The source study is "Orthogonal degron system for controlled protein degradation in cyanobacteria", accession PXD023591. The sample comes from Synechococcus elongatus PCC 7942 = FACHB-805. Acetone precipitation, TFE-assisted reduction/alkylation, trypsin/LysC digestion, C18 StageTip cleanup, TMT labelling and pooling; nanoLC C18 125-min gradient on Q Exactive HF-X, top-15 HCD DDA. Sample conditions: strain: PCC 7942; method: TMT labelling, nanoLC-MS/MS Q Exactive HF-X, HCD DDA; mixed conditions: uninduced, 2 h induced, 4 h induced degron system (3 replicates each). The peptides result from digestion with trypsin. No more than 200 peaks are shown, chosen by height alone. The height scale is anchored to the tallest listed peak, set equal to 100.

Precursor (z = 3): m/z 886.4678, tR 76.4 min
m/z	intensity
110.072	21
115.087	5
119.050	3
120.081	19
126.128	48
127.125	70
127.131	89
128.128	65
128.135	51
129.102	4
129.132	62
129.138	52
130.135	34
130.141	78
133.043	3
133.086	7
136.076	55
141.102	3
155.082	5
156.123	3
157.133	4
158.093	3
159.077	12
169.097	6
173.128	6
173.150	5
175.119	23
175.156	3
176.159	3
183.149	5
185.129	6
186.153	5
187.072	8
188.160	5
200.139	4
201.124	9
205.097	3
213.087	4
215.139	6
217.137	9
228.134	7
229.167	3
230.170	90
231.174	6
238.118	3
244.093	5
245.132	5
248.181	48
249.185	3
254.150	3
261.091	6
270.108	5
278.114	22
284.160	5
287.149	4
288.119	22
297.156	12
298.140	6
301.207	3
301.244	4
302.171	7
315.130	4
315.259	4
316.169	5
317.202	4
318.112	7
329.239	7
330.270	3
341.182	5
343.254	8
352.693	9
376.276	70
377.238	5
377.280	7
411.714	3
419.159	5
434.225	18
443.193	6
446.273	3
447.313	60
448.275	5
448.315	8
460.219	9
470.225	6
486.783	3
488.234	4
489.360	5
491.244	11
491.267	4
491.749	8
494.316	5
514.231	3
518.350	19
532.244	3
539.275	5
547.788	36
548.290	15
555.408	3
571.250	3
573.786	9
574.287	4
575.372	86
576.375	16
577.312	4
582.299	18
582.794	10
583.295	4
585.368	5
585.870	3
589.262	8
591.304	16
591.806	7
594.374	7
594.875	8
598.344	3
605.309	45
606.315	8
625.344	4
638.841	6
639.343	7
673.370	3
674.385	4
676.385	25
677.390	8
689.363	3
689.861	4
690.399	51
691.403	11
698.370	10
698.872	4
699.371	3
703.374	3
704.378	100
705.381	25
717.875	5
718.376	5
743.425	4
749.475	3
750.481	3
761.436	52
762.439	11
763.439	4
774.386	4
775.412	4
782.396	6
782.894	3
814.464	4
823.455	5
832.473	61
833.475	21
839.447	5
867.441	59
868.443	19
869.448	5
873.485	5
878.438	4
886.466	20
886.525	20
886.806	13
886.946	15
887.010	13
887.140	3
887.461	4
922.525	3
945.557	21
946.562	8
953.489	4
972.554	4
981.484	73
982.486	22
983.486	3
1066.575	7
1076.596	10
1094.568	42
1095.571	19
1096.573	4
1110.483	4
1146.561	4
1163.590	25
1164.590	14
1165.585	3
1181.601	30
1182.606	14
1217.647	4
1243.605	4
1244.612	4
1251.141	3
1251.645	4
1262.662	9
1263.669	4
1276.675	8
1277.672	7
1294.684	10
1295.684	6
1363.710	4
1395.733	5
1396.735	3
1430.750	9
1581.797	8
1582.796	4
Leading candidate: [TMT6plex]-SSSNVYNLSLTGEMIAADGAAK[TMT6plex] (confidence 99%)
Mods: a TMT 6/10/11-plex tag on the N-terminus and a TMT 6/10/11-plex tag on K22; Molecular formula: C108[13C]8H191N27[15N]2O39S; Precursor error: +1.2 ppm; Share of listed intensity explained: 74%; Bonds covered: 19 of 21; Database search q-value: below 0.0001; Protein match: Iron deficiency-induced protein A (idiA, Q31L64); Location: 177-198
Peaks accounted for: y1 (376.276); y2 (447.313); y3 (518.350); y4 (575.372); y5 (690.399); y6 (761.436); y7 (832.473); y8 (945.557); y9 (1076.596); y11 (1262.662); y12 (1363.710); b1 (317.202); b3 (491.267); b4 (605.309); b5 (704.378); b6 (867.441); b7 (981.484); b8 (1094.568); b9 (1181.601); b10 (1294.684); b11 (1395.733); b13 (1581.797); y5-NH3 (673.370); y6-H2O (743.425); y7-H2O (814.464); b9-H2O (1163.590); b10-H2O (1276.675); a4 (577.312); a5 (676.385); a6 (839.447); a7 (953.489); a8 (1066.575); precursor+++ (886.466); internal IA-CO (157.133); internal TG (159.077); internal LS-CO (173.128); internal IA (185.129); internal GE (187.072); internal NL-CO (200.139); internal LS (201.124); internal LT (215.139); internal MI-CO (217.137); internal NL (228.134); internal ADG (244.093); internal MI (245.132); internal EM (261.091); internal TGE-H2O (270.108); internal YN (278.114); internal SLT-H2O (284.160); internal TGE (288.119); internal SLT (302.171); internal AADG (315.130); internal MIA (316.169); internal GEM (318.112); internal TGEM (419.159); immonium Y (136.076); whole tag (230.170); tag reporter (126.128); tag reporter (127.125); tag reporter (127.131); tag reporter (128.128); tag reporter (128.135); tag reporter (129.132); tag reporter (129.138); tag reporter (130.135); tag reporter (130.141); whole tag iso1 (231.174); y1 iso1 (377.280); y2 iso1 (448.315); y4 iso1 (576.375); b4 iso1 (606.315); a5 iso1 (677.390); y5 iso1 (691.403); b5 iso1 (705.381); y6 iso1 (762.439); y6 iso2 (763.439); y7 iso1 (833.475); b6 iso1 (868.443); b6 iso2 (869.448); precursor+++ iso1 (886.806); precursor+++ iso2 (887.140); y8 iso1 (946.562); b7 iso1 (982.486); b7 iso2 (983.486); b8 iso1 (1095.571); b8 iso2 (1096.573); b9-H2O iso1 (1164.590); b9-H2O iso2 (1165.585); b9 iso1 (1182.606); y11 iso1 (1263.669); b10-H2O iso1 (1277.672); b10 iso1 (1295.684); b11 iso1 (1396.735); b13 iso1 (1582.796)